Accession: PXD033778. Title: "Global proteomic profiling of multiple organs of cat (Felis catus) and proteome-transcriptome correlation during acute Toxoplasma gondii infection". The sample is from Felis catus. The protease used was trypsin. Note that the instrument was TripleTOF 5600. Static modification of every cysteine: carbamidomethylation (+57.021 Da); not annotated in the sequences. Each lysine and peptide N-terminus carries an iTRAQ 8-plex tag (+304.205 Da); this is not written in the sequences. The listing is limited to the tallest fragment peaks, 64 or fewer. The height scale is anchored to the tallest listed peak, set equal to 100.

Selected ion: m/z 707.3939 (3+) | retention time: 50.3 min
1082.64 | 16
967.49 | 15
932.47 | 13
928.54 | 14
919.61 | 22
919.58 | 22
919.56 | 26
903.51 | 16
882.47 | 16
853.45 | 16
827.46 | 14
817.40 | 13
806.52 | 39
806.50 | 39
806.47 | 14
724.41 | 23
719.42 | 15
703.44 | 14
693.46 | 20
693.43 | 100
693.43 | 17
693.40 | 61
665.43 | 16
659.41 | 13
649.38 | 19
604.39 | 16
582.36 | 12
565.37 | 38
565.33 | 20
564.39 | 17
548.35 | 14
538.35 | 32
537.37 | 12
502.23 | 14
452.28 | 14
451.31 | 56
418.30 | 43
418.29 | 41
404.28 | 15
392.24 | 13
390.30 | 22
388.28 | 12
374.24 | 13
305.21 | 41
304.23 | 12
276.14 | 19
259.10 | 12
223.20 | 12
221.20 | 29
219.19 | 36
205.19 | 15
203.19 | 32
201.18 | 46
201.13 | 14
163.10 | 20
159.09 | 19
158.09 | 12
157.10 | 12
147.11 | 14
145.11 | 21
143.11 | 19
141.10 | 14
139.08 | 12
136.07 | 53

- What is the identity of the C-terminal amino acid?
  Lysine, written K.

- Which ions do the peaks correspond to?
  451.31 [y1] | 538.35 [y2] | 724.41 [y4] | 853.45 [y5] | 967.49 [y6] | 418.30 [b1] | 565.37 [b2] | 693.43 [b3] | 806.50 [b4] | 919.58 [b5] | 1082.64 [b6] | 649.38 [y3-H2O] | 390.30 [a1] | 537.37 [a2] | 665.43 [a3] | 136.07 [immonium Y]

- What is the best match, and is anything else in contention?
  {"IFQILYANEGESK": 0.99}